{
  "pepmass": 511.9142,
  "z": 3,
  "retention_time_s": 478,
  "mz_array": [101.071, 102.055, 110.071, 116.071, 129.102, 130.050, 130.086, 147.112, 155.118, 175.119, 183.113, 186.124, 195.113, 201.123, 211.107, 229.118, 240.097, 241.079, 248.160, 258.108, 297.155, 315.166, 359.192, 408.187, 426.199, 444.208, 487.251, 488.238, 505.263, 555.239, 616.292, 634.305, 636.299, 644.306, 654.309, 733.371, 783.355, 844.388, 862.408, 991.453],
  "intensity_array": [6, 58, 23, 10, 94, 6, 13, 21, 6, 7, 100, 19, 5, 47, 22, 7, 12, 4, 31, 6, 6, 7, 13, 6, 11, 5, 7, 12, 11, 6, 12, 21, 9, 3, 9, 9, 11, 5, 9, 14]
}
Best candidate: EVEGKEEVEQETK
Chance of being right: 0.99
Calculated mass: 1532.7206 Da
Mass error: +0.1 ppm
Explained intensity: 73%
Species: Homo sapiens
Observed mass: 1532.721 Da
Stretches of unproven order: E1-V2, E3-K5, Q10-E11
Labelled peaks:
101.071 → imm. Q
102.055 → a1
116.071 → y2-NH3^2
129.102 → y1-H2O
130.086 → y1-NH3
147.112 → y1
186.124 → internal-GK
201.123 → a2
211.107 → b2-H2O
229.118 → b2
240.097 → internal-EQ-H2O
248.160 → y2
258.108 → internal-EQ
297.155 → internal-EGK-H2O
315.166 → internal-EGK
359.192 → y3-H2O
444.208 → internal-EGKE
487.251 → y4-H2O
488.238 → y4-NH3
505.263 → y4
616.292 → y5-H2O
634.305 → y5
644.306 → y11-H2O^2
654.309 → b6-H2O
733.371 → y6
783.355 → b7-H2O
862.408 → y7
991.453 → y8

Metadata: Taxonomy: Homo sapiens. Post-mortem brain tissue from a person with dementia was separated by ultracentrifugation into soluble and aggregated (amyloidal plaque) protein fractions to profile their proteomes and protein deamidation. Tryptic peptides of each preparation were fractionated by ERLIC and each fraction analysed by LC-MS/MS. Recorded for this sample: run type: fraction series; material: post-mortem brain tissue; clinical group: dementia; fraction: ERLIC fraction 18. Fragment ions were generated by HCD.